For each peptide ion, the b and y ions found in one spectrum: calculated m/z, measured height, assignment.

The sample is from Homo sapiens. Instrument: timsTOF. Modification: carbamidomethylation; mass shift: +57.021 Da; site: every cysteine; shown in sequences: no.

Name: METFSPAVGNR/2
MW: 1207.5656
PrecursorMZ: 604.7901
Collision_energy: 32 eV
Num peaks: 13
261.090 37 b2+
346.183 29 y3+
362.138 66 b3+
445.252 32 y4+
509.206 26 b4+
516.289 11 y5+
596.238 23 b5+
613.342 100 y6+
700.374 57 y7+
847.442 45 y8+
863.397 24 b8+
948.490 37 y9+
1077.532 28 y10+

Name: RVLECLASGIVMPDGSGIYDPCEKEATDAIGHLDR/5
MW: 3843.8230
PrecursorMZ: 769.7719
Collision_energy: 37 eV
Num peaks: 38
391.219 40 y7++
403.230 24 y3+
421.731 52 b7++
465.247 41 b8++
493.758 17 b9++
498.303 33 b4+
534.775 49 y10++
540.289 41 y4+
550.300 71 b10++
597.310 50 y5+
599.834 45 b11++
658.334 79 b5+
663.344 54 y12++
710.394 32 y6+
771.394 83 b14++
771.418 66 b6+
781.432 32 y7+
807.881 54 y14++
842.455 100 b7+
856.407 73 y15++
896.458 77 y8+
913.921 49 y16++
929.487 33 b8+
986.509 67 b9+
995.452 31 y17++
997.506 54 y9+
1051.994 20 y18++
1068.543 25 y10+
1080.505 20 y19++
1099.593 23 b10+
1152.532 36 y21++
1197.586 71 y11+
1198.661 24 b11+
1210.045 30 y22++
1258.572 39 y23++
1260.582 25 b23++
1324.092 67 y24++
1329.702 28 b12+

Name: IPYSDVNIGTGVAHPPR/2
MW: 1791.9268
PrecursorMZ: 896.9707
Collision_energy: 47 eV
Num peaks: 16
369.224 100 y3+
506.283 38 y4+
576.266 22 b5+
577.320 45 y5+
675.335 29 b6+
676.389 87 y6+
733.410 46 y7+
789.378 32 b7+
891.480 47 y9+
902.462 22 b8+
959.483 42 b9+
1004.564 30 y10+
1118.607 15 y11+
1332.702 5 y13+
1424.717 22 b14+
1582.797 29 y15+

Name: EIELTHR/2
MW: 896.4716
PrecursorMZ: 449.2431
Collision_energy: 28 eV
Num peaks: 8
243.134 15 b2+
312.178 17 y2+
372.177 13 b3+
413.226 40 y3+
526.310 49 y4+
655.352 100 y5+
723.367 23 b6+
768.436 4 y6+

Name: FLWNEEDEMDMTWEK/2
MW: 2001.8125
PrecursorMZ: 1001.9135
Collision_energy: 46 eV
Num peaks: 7
261.160 69 b2+
462.235 100 y3+
561.282 100 b4+
563.282 61 y4+
934.394 28 b7+
940.390 55 y7+
1313.502 63 y10+

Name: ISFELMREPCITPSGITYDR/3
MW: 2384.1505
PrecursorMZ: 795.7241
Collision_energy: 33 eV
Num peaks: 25
453.209 14 y3+
454.727 100 y8++
477.234 45 b4+
505.251 40 y9++
554.257 23 y4+
590.318 27 b5+
632.297 22 b10++
667.341 20 y5+
688.839 40 b11++
690.335 23 y12++
724.362 31 y6+
739.363 48 b12++
811.394 21 y7+
832.907 22 y14++
859.916 26 b15++
877.460 16 b7+
898.427 25 y15++
908.447 75 y8+
954.969 15 y16++
1006.503 14 b8+
1009.495 24 y9+
1019.490 20 y17++
1122.579 8 y10+
1136.541 20 y19++
1376.670 17 b11+

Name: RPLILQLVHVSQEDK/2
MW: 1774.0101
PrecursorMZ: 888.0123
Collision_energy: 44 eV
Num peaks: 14
262.140 68 y2+
391.182 100 y3+
519.241 75 y4+
593.413 53 b5+
606.273 22 y5+
721.472 32 b6+
834.556 69 b7+
842.400 65 y7+
933.624 59 b8+
941.469 25 y8+
1070.683 27 b9+
1169.752 63 b10+
1256.784 10 b11+
1384.842 43 b12+

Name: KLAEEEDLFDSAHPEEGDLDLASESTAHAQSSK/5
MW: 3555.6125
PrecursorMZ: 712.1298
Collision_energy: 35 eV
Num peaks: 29
313.223 20 b3+
321.177 39 y3+
408.193 40 b7++
442.266 45 b4+
520.273 43 y5+
523.249 35 y10++
566.765 100 y11++
571.309 28 b5+
595.782 40 b10++
602.284 40 y12++
657.331 37 y6+
658.826 33 y13++
700.351 19 b6+
716.339 20 y14++
728.369 26 y7+
743.346 34 b13++
772.881 32 y15++
815.378 65 b7+
829.416 55 y8+
916.448 25 y9+
920.915 61 b16++
928.462 27 b8+
949.426 32 b17++
1006.940 28 b18++
1036.474 33 y20++
1045.491 5 y10+
1120.995 50 b20++
1132.523 23 y11+
1190.558 18 b10+

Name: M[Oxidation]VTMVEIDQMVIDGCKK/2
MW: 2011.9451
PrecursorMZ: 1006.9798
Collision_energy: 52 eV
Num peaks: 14
348.159 56 b3+
492.260 68 y4+
578.268 57 b5+
607.287 100 y5+
707.310 47 b6+
720.371 39 y6+
819.439 66 y7+
820.394 25 b7+
935.421 44 b8+
950.480 46 y8+
1078.538 39 y9+
1306.649 55 y11+
1435.692 27 y12+
1534.760 21 y13+

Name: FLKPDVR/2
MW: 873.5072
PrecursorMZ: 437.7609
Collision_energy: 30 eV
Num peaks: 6
274.187 100 y2+
389.214 78 y3+
486.267 82 y4+
486.307 12 b4+
614.362 74 y5+
727.446 70 y6+